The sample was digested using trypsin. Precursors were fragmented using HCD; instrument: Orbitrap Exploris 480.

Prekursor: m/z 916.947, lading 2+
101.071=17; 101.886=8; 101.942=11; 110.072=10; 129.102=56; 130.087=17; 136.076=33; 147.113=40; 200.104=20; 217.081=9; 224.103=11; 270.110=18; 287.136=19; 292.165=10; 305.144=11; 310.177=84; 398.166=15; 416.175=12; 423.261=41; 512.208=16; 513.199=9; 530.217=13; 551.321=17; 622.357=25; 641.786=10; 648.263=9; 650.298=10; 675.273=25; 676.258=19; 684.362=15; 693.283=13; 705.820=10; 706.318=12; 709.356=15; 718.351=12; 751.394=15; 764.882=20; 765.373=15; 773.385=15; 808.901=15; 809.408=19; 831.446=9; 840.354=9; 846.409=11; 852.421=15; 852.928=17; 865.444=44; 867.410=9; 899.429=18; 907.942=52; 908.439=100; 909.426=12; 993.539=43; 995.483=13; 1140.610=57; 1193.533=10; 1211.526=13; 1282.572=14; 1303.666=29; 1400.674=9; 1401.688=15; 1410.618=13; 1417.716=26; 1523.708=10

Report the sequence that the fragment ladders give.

Precursor m/z = 916.947, charge = 2+, neutral mass = 1831.879 Da.

The y-ion series, read from the C-terminus, with a start of 19.018 (water plus a proton):
y1 147.113: +128.095 = K
y2 310.177: +163.064 = Y
y3 423.261: +113.084 = L/I
y4 551.321: +128.060 = Q
y5 622.357: +71.036 = A
y6 751.394: +129.037 = E
y7 865.444: +114.050 = N
y8 993.539: +128.095 = K
y9 1140.610: +147.071 = F
y10 1303.666: +163.056 = Y
y11 1417.716: +114.050 = N
Spacing between the final y ion and MH+: 415.17 = residues left unassigned

The b ladder begins at 1.007 (a proton) and is read from the N-terminus:
b2 217.081: +216.074 = possibly C + L/I, or D + T, or E + S
b4 416.175: +199.094 = possibly A + Q
b5 530.217: +114.042 = N
b6 693.283: +163.066 = Y
b7 840.354: +147.071 = F
b? 1211.526: +371.172 = residues left unassigned
b? 1282.572: +71.046 = A
b? 1410.618: +128.046 = Q
b? 1523.708: +113.090 = L/I
What is left from the last b ion to MH+ less water: 291.17 = possibly K + Y

Result: {216.074}{199.094}NYFKNEAQLYK, incomplete where a mass is shown. Any L could be I.

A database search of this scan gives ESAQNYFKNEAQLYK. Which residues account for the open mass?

216.074: ES, 216.075 by calculation
199.094: AQ, 199.096 by calculation
Peptide mass: 1831.874 Da (calculated).

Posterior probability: 0.99
Fragment matches:
ion	m/z
imm. Q	101.071
y1-H2O	129.102
y1-NH3	130.087
imm. Y	136.076
y1	147.113
internal AQ	200.104
b2	217.081
b3-H2O	270.110
internal SAQ	287.136
y2-H2O	292.165
y2	310.177
b4-H2O	398.166
b4	416.175
y3	423.261
b5-H2O	512.208
b5-NH3	513.199
b5	530.217
y4	551.321
y5	622.357
b11 2+	641.786
b6-H2O	675.273
b6-NH3	676.258
b6	693.283
b12 2+	705.820
b12 2+ isotope	706.318
y11 2+	709.356
y6	751.394
y12-NH3 2+	764.882
y12 2+	773.385
y13 2+	808.901
y13 2+ isotope	809.408
b7	840.354
y14 2+	852.421
y14 2+ isotope	852.928
y7	865.444
precursor-H2O 2+	907.942
precursor-NH3 2+	908.439
y8	993.539
y9	1140.610
b10-H2O	1193.533
b10	1211.526
b11	1282.572
y10	1303.666
y11-NH3	1400.674
y11-NH3 isotope	1401.688
b12	1410.618
y11	1417.716
b13	1523.708